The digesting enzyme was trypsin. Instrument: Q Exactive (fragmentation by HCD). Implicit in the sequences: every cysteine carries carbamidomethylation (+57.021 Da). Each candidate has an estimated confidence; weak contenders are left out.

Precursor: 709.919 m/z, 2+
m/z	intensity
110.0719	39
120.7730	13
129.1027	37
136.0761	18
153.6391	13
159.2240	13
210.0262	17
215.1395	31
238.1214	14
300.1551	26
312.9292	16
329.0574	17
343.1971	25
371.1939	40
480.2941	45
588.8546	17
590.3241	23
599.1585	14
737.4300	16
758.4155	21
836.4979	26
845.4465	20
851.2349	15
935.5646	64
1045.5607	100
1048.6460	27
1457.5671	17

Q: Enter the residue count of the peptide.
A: The peptide has 13 residues.

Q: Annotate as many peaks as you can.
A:
480.2941: y4
737.4300: y6 +EK
836.4979: y7 +V
935.5646: y8 +V
1048.6460: y9 +I
588.8546: y11²⁺ +GA
300.1551: b3 +LEG
371.1939: b4 +A
129.1027: y1-H2O
215.1395: a2
343.1971: a4
110.0719: immonium H

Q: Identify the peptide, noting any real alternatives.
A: LEGAIVVEKPHVK (99%)

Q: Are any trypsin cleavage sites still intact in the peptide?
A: It has none.

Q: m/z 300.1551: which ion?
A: m/z: 300.1551 | Ion: b3 | Description: the first 3 residues (LEG), charge 1+